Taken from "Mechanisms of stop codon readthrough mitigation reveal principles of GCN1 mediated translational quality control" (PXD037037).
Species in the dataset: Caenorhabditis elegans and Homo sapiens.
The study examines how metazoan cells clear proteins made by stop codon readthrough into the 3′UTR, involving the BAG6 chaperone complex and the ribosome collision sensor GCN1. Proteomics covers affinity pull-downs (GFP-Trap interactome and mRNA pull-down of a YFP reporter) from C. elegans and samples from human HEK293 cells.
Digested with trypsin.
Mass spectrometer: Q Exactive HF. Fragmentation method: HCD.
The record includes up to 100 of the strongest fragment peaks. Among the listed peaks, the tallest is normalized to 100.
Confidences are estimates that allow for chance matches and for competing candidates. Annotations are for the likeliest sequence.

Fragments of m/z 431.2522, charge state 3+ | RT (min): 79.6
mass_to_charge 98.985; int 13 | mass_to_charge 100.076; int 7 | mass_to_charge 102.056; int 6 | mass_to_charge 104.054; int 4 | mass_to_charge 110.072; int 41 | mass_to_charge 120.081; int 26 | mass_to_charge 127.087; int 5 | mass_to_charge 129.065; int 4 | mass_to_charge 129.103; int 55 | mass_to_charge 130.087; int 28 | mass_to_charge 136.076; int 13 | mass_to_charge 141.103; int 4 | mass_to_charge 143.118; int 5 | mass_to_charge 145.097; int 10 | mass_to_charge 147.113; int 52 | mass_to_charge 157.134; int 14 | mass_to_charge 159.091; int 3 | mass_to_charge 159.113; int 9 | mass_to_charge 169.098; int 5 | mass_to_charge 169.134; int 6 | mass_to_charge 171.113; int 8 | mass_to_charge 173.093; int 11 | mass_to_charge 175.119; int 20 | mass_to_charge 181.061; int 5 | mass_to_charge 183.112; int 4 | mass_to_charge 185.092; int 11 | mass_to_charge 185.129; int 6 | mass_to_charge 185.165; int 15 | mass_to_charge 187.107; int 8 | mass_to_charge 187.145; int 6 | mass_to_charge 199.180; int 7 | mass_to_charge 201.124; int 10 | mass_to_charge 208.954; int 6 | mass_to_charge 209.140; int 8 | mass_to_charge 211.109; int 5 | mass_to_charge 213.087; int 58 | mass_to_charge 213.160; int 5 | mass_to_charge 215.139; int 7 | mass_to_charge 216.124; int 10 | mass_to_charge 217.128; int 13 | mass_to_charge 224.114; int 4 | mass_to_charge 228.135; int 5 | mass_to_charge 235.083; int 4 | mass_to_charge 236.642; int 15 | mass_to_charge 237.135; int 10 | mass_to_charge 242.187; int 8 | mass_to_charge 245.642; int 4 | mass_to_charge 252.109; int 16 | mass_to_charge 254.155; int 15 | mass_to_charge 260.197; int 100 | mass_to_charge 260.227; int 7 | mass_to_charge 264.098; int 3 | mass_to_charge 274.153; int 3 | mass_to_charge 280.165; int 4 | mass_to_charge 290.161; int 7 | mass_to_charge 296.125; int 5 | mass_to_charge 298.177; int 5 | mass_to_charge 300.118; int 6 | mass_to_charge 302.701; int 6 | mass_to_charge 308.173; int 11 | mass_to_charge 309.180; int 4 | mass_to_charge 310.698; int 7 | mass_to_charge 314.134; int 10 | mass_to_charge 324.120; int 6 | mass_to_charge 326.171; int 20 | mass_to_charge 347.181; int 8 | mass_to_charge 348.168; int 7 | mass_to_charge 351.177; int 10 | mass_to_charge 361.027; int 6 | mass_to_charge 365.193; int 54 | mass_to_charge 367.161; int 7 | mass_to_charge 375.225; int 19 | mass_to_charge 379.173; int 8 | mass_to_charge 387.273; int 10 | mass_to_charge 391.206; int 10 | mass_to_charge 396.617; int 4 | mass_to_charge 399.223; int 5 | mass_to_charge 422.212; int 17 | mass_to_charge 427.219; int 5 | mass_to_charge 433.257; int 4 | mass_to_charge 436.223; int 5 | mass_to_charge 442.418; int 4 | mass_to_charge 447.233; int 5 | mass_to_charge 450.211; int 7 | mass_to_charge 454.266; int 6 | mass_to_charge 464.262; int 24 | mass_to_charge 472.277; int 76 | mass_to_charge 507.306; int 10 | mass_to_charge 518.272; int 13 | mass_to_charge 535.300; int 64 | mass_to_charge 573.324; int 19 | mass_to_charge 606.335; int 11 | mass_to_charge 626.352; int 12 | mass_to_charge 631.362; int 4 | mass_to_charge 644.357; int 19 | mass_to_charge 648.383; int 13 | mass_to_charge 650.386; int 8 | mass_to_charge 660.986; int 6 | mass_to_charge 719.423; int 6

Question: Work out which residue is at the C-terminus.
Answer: Lysine, K.

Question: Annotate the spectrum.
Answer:
- 147.113: y(1)
- 260.197: y(2)
- 375.225: y(3)
- 472.277: y(4)
- 236.642: y(4)^2
- 573.324: y(5)
- 644.357: y(6)
- 228.135: b(2)
- 365.193: b(3)
- 464.262: b(4)
- 535.300: b(5)
- 648.383: b(6)
- 719.423: b(7)
- 129.103: y(1)-H2O
- 130.087: y(1)-NH3
- 242.187: y(2)-H2O
- 454.266: y(4)-H2O
- 626.352: y(6)-H2O
- 211.109: b(2)-NH3
- 347.181: b(3)-H2O
- 348.168: b(3)-NH3
- 447.233: b(4)-NH3
- 518.272: b(5)-NH3
- 631.362: b(6)-NH3
- 507.306: a(5)
- 143.118: VA-CO internal
- 145.097: AT-CO internal
- 157.134: AI-CO internal
- 171.113: VA internal
- 173.093: AT internal
- 185.092: PD-CO internal
- 185.129: AI internal
- 209.140: HV-CO internal
- 213.087: PD internal
- 224.114: NH-CO internal
- 237.135: HV internal
- 252.109: NH internal
- 296.125: TPD-H2O internal
- 308.173: HVA internal
- 314.134: TPD internal
- 326.171: PDL internal
- 351.177: NHV internal
- 422.212: NHVA internal
- 427.219: TPDL internal
- 110.072: immonium H

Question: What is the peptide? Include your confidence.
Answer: LNHVAIATPDLK - 0.99

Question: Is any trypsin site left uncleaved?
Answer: No site was missed.

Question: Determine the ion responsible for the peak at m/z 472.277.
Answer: The ion y(4) gives the peak at m/z 472.277; it corresponds to the last 4 residues (PDLK), charge 1+.

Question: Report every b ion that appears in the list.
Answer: b2, b3, b4, b5, b6 and b7.